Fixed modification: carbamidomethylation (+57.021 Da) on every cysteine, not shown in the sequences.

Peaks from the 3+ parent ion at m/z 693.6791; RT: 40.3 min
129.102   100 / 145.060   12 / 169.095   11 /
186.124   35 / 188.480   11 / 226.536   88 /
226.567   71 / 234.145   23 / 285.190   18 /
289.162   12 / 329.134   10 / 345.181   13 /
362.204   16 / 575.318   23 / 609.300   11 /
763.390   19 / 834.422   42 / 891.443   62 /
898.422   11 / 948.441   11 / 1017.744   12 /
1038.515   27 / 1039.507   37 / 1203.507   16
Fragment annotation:
234.145,y2 +SK
362.204,y3 +Q
575.318,y5 +NV
834.422,y7 +MQ
186.124,b2 +GK
285.190,b3 +V
129.102,y1-H2O
345.181,y3-NH3
169.095,b2-NH3
Potential peptides:
* GKVSMKEVEEQMQNVQSK	high, 90%
Elemental formula: C85H147N25O31S2; Calculated mass: 2078.0136 Da; Precursor mass error: +0.9 ppm; Share of listed intensity explained: 40%; Bonds covered: 6 of 17; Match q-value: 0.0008; Protein: Tubulin beta chain (FOMPIDRAFT_1025416, S8DUQ8); Order taken from the database: G1-K2, S4-Q11, M12-Q13, N14-V15, S17-K18

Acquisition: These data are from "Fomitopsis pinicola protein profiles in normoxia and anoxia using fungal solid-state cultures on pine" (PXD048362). Biological source: Fomitopsis pinicola. The protease used was trypsin. The measurements were made on Orbitrap Exploris 480.